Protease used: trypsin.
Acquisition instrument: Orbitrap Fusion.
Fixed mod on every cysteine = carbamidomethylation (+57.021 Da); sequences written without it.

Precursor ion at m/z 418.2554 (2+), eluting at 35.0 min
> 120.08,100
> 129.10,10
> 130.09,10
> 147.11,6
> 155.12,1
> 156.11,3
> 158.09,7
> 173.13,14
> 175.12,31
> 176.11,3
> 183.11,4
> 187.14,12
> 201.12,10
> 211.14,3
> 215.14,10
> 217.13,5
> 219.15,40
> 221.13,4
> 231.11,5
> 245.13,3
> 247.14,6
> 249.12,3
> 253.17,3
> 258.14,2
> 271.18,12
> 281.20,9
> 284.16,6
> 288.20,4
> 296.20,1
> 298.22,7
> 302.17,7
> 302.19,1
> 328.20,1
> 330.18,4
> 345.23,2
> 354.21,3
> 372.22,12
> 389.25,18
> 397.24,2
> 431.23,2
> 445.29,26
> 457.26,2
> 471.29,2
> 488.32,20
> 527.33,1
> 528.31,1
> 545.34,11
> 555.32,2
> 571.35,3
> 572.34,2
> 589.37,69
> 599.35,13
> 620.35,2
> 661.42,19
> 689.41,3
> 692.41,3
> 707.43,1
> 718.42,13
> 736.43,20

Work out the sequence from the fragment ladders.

The precursor sits at m/z 418.2554 with charge 2+, so the neutral mass is 834.496 Da.

y series, C-terminal residue first, counted from water plus a proton (19.018):
y1 175.12: +156.10 = R
y2 288.20: +113.08 = L/I
y3 389.25: +101.05 = T
y4 488.32: +99.07 = V
y5 589.37: +101.05 = T
y6 736.43: +147.06 = F
Difference between MH+ and the last y ion: 99.07 = V

The matched peptide reads VFTVTLR and has a calculated mass of 834.496 Da. The mass differences alone cannot distinguish L from I.

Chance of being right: 99%
Peak annotations: 175.12 = y1 +R, 288.20 = y2 +L, 389.25 = y3 +T, 488.32 = y4 +V, 589.37 = y5 +T, 736.43 = y6 +F, 247.14 = b2 +VF, 158.09 = y1-NH3, 271.18 = y2-NH3, 372.22 = y3-NH3, 471.29 = y4-NH3, 571.35 = y5-H2O, 572.34 = y5-NH3, 718.42 = y6-H2O, 330.18 = b3-H2O, 219.15 = a2, 173.13 = TV-CO internal, 183.11 = TV-H2O internal, 187.14 = TL-CO internal, 201.12 = TV internal, 215.14 = TL internal, 221.13 = FT-CO internal, 231.11 = FT-H2O internal, 249.12 = FT internal, 284.16 = TVT-H2O internal, 302.17 = TVT internal, 120.08 = immonium F